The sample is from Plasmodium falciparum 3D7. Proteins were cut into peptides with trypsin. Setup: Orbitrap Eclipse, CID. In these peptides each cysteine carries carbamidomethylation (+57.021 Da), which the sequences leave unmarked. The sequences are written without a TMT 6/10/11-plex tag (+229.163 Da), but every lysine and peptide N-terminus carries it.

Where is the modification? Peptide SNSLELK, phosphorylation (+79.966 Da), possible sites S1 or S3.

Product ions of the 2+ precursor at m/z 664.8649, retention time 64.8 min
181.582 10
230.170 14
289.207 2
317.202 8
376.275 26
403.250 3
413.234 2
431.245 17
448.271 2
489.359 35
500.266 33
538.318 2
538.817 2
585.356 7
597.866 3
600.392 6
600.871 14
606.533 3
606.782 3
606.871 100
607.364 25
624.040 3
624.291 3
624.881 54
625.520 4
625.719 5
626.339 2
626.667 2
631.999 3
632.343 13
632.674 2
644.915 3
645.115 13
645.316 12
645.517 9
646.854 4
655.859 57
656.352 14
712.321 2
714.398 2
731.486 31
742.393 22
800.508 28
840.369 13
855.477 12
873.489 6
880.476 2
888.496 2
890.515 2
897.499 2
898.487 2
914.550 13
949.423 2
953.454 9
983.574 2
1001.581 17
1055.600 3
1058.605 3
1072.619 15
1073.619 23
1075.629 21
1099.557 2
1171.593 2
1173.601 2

Agreement with b1 at 317.202, b2 at 431.245 and y5 at 898.487 is found for S3 but not for S1. The position is S3, as in SNS[Phospho]LELK.

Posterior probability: 99%
Interpreted peaks: {"230.170": "tag ion", "289.207": "a1", "317.202": "b1", "376.275": "y1", "403.250": "a2", "413.234": "b2-H2O", "431.245": "b2", "489.359": "y2", "500.266": "b3-H3PO4", "600.392": "y3-H2O", "655.859": "p-H2O^2+", "656.352": "p-NH3^2+", "731.486": "y4", "742.393": "b5-H3PO4", "800.508": "y5-H3PO4", "840.369": "b5", "855.477": "b6-H3PO4", "880.476": "y5-H2O", "898.487": "y5", "914.550": "y6-H3PO4", "953.454": "b6"}